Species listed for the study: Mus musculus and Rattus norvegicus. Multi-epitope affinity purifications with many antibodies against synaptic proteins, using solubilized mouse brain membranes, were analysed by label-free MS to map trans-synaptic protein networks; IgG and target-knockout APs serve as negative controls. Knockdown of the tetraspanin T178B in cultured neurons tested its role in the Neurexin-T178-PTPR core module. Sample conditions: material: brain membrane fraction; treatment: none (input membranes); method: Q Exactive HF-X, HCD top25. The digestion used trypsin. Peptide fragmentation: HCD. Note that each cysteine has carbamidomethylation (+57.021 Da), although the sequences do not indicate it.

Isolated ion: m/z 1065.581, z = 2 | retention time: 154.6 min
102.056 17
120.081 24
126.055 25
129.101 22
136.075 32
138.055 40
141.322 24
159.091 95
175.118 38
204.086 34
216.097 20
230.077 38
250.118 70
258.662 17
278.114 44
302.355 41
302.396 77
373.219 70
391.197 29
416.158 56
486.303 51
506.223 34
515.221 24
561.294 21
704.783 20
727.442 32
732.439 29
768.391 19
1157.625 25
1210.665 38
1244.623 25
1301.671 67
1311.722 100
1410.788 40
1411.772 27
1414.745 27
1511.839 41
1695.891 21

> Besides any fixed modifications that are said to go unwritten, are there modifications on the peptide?
No.

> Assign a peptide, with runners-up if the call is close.
NYLDLTVTYTTLMILLSR
Estimated confidence: 99%

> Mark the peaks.
y11 1311.722; a2 250.118; b2 278.114; y13 1511.839; y12 1410.788; y1 175.118; y10 1210.665; b4 506.223; Imm-Y 136.075; y6 732.439; b3 391.197; y12 13C 1411.772